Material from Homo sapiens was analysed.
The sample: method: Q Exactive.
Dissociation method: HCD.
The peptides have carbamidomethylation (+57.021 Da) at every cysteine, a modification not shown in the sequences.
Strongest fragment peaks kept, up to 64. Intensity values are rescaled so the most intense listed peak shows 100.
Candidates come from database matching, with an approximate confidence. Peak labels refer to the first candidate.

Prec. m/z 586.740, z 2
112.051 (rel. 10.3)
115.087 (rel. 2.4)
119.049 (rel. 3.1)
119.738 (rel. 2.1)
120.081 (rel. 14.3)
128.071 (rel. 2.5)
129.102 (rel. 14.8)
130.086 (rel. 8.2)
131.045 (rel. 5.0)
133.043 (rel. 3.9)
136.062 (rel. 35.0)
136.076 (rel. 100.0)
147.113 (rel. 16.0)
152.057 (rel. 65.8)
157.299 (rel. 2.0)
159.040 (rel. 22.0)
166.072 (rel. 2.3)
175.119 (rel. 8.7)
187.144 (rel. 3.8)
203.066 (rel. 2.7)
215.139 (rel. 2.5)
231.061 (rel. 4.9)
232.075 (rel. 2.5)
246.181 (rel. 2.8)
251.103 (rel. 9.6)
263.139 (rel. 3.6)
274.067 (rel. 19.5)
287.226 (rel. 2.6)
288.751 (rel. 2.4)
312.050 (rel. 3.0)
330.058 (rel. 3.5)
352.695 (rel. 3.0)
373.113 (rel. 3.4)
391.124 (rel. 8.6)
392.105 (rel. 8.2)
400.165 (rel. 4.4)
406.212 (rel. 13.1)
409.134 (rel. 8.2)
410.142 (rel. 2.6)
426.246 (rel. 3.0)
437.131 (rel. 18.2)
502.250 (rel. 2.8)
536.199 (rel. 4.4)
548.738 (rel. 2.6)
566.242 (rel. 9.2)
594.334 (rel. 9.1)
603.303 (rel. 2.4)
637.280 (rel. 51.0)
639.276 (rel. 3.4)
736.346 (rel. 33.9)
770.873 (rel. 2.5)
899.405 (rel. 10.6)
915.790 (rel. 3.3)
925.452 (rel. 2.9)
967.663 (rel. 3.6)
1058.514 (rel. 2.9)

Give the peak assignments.
129.10: y(1)-H2O, 130.09: y(1)-NH3, 131.05: a(1), 133.04: Imm-C(cam), 136.08: Imm-Y, 147.11: y(1), 159.04: b(1), 232.08: AC internal, 246.18: y(2), 263.14: YV internal, 274.07: b(2), 392.11: ACC internal, 406.21: y(3), 409.13: a(3), 437.13: b(3), 536.20: b(4), 566.24: y(4), 637.28: y(5), 736.35: y(6), 899.41: y(7)

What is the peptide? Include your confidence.
(carb)-DDYVACCVK [very high]

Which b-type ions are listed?
b1, b2, b3 and b4.

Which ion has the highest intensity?
The peak at m/z 136.076 is the ion Imm-Y, which here means the immonium ion of tyrosine.

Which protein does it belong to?
Grancalcin (GCA, P28676), residues 176 to 184.

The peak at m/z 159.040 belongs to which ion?
m/z 159.040 = b(1); the first residue (D), charge 1+.